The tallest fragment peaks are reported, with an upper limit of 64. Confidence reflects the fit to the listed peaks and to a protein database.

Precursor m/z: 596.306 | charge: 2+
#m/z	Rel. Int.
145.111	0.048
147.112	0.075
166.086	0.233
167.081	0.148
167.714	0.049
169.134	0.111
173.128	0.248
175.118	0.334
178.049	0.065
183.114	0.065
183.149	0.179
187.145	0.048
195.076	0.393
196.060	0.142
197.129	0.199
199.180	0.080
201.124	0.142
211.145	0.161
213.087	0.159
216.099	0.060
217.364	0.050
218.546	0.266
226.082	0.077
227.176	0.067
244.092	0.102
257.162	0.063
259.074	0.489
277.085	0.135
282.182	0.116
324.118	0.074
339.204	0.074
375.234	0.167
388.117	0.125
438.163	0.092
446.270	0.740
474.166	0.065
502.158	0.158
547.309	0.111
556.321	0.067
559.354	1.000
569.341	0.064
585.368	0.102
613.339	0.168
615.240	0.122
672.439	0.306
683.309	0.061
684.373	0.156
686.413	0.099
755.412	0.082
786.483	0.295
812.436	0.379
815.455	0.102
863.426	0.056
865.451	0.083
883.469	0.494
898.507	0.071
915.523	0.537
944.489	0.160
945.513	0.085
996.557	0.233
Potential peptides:
#1 EM(ox)ENIIATVR | almost certain
Elemental formula: C49H86N14O18S | Intensity explained: 51% | Backbone bonds with an ion: 7 of 9 | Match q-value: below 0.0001 | Source protein: Activating signal cointegrator 1 complex subunit 3 (ASCC3, Q8N3C0) | Location: 1595-1604 | Taxon: Homo sapiens | Observed mass: 1190.597 Da
Annotated peaks: 173.13 -> int. TV-CO, 175.12 -> y1, 183.11 -> int. TV-H2O, 199.18 -> int. II-CO, 201.12 -> int. TV, 213.09 -> b2-CH4SO, 216.10 -> int. EN-CO, 226.08 -> int. EN-H2O, 227.18 -> int. II, 244.09 -> int. EN, 257.16 -> y2-NH3, 259.07 -> b2-H2O, 277.09 -> b2, 375.23 -> y3, 388.12 -> b3-H2O, 446.27 -> y4, 502.16 -> b4-H2O, 559.35 -> y5, 615.24 -> b5-H2O, 672.44 -> y6, 786.48 -> y7, 915.52 -> y8

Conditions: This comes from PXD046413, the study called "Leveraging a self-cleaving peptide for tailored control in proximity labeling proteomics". The sample was prepared from Homo sapiens. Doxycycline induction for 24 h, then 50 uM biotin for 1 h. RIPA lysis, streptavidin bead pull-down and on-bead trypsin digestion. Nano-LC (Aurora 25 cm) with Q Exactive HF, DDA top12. Conditions of this sample: material: cells; extract: streptavidin pull-down of biotinylated proteins. Digested with trypsin. The instrument in this experiment was Q Exactive HF. Fragment m/z values are singly charged equivalents where a charge could be assigned, and as recorded otherwise.